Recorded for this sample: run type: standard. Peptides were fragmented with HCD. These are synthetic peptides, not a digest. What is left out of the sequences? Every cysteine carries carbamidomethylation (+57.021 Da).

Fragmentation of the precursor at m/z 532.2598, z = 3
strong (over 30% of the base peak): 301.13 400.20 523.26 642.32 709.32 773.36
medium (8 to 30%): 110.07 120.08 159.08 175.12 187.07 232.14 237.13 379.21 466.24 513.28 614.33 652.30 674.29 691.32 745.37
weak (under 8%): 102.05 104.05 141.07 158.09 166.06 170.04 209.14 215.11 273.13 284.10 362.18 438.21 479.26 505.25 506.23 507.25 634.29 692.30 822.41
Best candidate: YHVLEMIGEGSFGR, very high, 99%
Modifications: none
Chemical formula: C71H107N19O21S
Explained intensity: 93%
Observed mass: 1593.758 Da
Peak assignments: 709.32 is y7 | 523.26 is y5 | 301.13 is b2 | 642.32 is b5 | 400.20 is b3 | 773.36 is b6 | 652.30 is y6 | 379.21 is y3 | 232.14 is y2 | 110.07 is imm(H) | 120.08 is imm(F) | 175.12 is y1 | 187.07 is int. GE | 466.24 is y4 | 513.28 is b4 | 159.08 is int. GE-CO | 691.32 is y7-H2O | 745.37 is a6 | 614.33 is a5 | 237.13 is int. HV | 102.05 is imm(E) | 362.18 is y3-NH3 | 215.11 is y2-NH3 | 692.30 is y7-NH3 | 822.41 is y8 | 158.09 is y1-NH3 | 273.13 is a2 | 506.23 is y5-NH3 | 104.05 is imm(M) | 479.26 is int. HVLE | 634.29 is y6-H2O | 505.25 is y5-H2O | 209.14 is int. HV-CO